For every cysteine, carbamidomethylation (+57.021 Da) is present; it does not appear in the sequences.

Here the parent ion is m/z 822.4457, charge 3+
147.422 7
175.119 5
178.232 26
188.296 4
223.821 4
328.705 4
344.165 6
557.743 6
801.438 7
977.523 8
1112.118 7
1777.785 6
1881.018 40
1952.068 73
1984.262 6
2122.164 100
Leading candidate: M(ox)PVGIAGDENAVVTGELGRPLVVR
Est. probability: 60%
Matched peaks: 2122.164 y(21), 1952.068 y(19), 1881.018 y(18), 344.165 b(3), 175.119 y(1)

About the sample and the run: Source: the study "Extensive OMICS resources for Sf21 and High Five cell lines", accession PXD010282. The study's record names Spodoptera frugiperda and Trichoplusia ni. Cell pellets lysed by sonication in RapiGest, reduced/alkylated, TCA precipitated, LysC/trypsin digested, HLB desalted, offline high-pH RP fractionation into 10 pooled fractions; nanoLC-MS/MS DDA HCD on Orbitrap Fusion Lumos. Enzyme used for proteolysis: trypsin. Where isotope peaks gave a fragment's charge, it was converted to its singly charged m/z.